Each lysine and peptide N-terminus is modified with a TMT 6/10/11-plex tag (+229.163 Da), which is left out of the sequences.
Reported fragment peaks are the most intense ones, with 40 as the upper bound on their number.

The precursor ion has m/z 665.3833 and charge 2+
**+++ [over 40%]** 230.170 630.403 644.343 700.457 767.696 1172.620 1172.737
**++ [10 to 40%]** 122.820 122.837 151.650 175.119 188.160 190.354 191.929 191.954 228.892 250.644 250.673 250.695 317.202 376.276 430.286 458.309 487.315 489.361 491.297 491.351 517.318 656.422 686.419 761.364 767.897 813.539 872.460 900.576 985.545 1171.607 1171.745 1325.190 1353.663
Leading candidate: GQ[+0.9840]LDVELLGR
Chance of being right: 50%
Measured neutral mass: 1328.752 Da
Marked peaks: 175.119 -> y_1, 230.170 -> intact tag, 458.309 -> y_4, 644.343 -> b_4, 686.419 -> y_6, 872.460 -> b_6, 985.545 -> b_7

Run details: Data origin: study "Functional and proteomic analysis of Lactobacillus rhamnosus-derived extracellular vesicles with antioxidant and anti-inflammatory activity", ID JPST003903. The specimen is from Lacticaseibacillus rhamnosus. The sample: strain: BS-Pro-8 (KCTC 15876BP); material: bacterial vesicles (extracellular vesicles and cell-derived vesicles, pooled); method: TMT 6-plex, nano-LC C18, Orbitrap Exploris 480; tmt channels: extracellular vesicles and cell-derived vesicles. The peptides result from digestion with trypsin. The fragments were produced by HCD.